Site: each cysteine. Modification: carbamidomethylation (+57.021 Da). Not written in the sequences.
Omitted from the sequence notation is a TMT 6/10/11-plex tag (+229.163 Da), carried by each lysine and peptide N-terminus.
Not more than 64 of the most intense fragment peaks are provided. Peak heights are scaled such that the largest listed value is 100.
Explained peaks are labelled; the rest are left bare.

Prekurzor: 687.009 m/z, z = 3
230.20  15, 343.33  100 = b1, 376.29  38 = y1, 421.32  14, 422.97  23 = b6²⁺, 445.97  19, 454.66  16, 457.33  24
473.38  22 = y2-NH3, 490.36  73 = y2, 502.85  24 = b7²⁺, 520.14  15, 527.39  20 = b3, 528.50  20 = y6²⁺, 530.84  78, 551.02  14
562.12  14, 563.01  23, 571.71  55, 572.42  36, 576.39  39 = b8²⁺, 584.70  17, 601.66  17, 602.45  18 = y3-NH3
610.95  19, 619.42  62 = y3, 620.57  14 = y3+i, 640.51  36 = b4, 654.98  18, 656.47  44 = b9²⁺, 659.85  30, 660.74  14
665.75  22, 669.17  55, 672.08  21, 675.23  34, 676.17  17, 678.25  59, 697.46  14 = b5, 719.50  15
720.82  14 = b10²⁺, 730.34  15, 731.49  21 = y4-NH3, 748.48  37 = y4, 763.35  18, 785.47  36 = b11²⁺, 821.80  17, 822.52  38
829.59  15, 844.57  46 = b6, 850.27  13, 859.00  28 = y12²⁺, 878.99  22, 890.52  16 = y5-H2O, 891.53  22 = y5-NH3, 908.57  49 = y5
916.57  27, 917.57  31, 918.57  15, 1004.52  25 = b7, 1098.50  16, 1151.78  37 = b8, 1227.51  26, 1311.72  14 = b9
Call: IPSLGM(+15.99)CFCEENK, probability 0.99
Formula: C82[13C]8H145N19[15N]2O27S3
Matched intensity: 49%
Bond coverage: 11 of 12
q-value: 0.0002
From protein: Ubiquitin-associated and SH3 domain-containing protein A (UBASH3A, P57075)
Measured neutral mass: 2058.005 Da

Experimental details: The sample comes from Homo sapiens. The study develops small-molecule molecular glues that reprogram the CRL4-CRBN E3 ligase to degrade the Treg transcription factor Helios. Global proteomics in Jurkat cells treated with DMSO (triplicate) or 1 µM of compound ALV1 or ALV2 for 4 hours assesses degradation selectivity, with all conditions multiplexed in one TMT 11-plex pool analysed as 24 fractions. Conditions of this sample: run type: fraction series; strain: Jurkat; material: cells; health: T-cell acute lymphoblastic leukemia cell line; time: 4 hours; tmt channels: vehicle (DMSO) x3, ALV1 1 µM, ALV2 1 µM; fraction: 14. The proteins were cleaved with trypsin. The measurements used Orbitrap Fusion Lumos as the mass spectrometer and CID for fragmentation. Expect fragment mass errors of up to 0.5 m/z.